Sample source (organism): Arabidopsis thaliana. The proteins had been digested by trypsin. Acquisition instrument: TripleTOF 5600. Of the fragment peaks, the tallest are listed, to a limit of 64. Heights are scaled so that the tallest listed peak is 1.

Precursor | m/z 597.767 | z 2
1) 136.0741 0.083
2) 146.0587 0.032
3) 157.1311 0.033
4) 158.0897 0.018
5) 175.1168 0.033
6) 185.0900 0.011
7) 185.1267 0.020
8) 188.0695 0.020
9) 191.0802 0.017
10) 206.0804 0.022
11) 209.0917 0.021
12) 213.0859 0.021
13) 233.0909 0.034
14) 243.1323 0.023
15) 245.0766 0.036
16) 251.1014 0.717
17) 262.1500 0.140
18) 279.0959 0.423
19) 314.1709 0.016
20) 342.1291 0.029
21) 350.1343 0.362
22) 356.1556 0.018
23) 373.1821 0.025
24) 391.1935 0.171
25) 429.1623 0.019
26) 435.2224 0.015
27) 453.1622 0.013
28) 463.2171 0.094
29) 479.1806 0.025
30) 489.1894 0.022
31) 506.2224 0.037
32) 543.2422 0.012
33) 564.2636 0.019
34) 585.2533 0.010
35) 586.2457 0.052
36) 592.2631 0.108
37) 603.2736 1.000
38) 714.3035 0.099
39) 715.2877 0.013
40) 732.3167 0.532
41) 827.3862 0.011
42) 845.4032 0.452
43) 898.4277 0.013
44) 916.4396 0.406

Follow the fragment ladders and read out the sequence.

Precursor neutral mass is 1193.519 Da (m/z 597.767, charge state 2+).

y fragments, read from the C-terminus, starting with one water and one proton (19.018):
y1 175.1168: +156.0990 = R
y2 262.1500: +87.0332 = S
y3 391.1935: +129.0435 = E
y4 506.2224: +115.0289 = D
y5 603.2736: +97.0512 = P
y6 732.3167: +129.0431 = E
y7 845.4032: +113.0865 = L/I
y8 916.4396: +71.0364 = A
Beyond the last y ion, up to the whole peptide (MH+): 278.09 = a gap, perhaps D + Y, or M + M(+15.99)

In the b series, reading runs from the N-terminus and begins at a proton (1.007):
b2 279.0959: +278.0886 = a gap, perhaps D + Y, or M + M(+15.99)
b3 350.1343: +71.0384 = A
b4 463.2171: +113.0828 = L/I
b5 592.2631: +129.0460 = E

The steps fix <278.0886>ALEPDESR, where a mass stands for residues that they leave open. L stands for leucine or isoleucine, which have the same mass.

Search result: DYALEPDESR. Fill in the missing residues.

The gap of 278.0886 is DY, calculated 278.090.
Total: 1193.520 Da calculated, 1193.519 Da from the precursor.

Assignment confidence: 0.99
Fragment matches: y_1+ (175.1168), y_2+ (262.1500), y_3+ (391.1935), y_4+ (506.2224), y_5+ (603.2736), y_6+ (732.3167), y_7+ (845.4032), y_8+ (916.4396), b_2+ (279.0959), b_3+ (350.1343), b_4+ (463.2171), b_5+ (592.2631), y_1-NH3+ (158.0897), y_3-H2O+ (373.1821), y_4-NH3+ (489.1894), y_5-H2O+ (585.2533), y_5-NH3+ (586.2457), y_6-H2O+ (714.3035), y_6-NH3+ (715.2877), y_7-H2O+ (827.3862), y_8-H2O+ (898.4277), a_2+ (251.1014), a_4+ (435.2224), a_5+ (564.2636), internal PD-CO (185.0900), internal AL (185.1267), internal PD (213.0859), internal LE (243.1323), internal DE (245.0766), internal ALE (314.1709), internal EPD (342.1291), internal PDES (429.1623), Imm-Y (136.0741)